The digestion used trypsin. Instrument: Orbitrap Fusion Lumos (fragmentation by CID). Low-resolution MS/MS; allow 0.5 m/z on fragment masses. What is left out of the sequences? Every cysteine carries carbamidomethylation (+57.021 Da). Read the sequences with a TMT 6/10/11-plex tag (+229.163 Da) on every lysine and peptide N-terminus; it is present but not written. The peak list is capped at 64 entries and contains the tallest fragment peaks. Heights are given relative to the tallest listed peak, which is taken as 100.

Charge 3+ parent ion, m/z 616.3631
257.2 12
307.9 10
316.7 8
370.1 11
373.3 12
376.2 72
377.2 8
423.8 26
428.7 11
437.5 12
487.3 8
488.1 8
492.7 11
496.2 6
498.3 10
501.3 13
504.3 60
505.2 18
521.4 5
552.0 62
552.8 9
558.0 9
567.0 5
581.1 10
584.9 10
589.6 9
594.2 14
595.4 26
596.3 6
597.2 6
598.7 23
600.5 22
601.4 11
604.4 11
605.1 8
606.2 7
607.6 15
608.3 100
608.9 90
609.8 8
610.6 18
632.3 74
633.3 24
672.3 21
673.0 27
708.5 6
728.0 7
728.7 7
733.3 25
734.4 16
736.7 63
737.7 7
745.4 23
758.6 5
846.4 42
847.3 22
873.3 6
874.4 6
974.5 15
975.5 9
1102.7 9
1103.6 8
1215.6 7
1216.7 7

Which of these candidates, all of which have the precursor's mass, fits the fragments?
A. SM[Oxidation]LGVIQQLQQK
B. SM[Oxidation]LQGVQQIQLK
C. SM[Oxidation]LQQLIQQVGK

Candidate A, SM[Oxidation]LGVIQQLQQK.

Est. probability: 99%
Peaks accounted for:
m/z 316.7: y3²⁺
m/z 373.3: y4²⁺
m/z 376.2: y1
m/z 377.2: y1 isotope
m/z 423.8: b6²⁺
m/z 501.3: y6²⁺
m/z 504.3: y2
m/z 505.2: y2 isotope
m/z 552.0: b8²⁺
m/z 558.0: y7²⁺
m/z 607.6: y8²⁺
m/z 608.3: b9²⁺
m/z 610.6: precursor-H2O³⁺
m/z 632.3: y3
m/z 633.3: y3 isotope
m/z 672.3: b10²⁺
m/z 733.3: b5
m/z 734.4: b5 isotope
m/z 736.7: b11²⁺
m/z 745.4: y4
m/z 846.4: b6
m/z 847.3: b6 isotope
m/z 974.5: b7
m/z 975.5: b7 isotope
m/z 1102.7: b8
m/z 1215.6: b9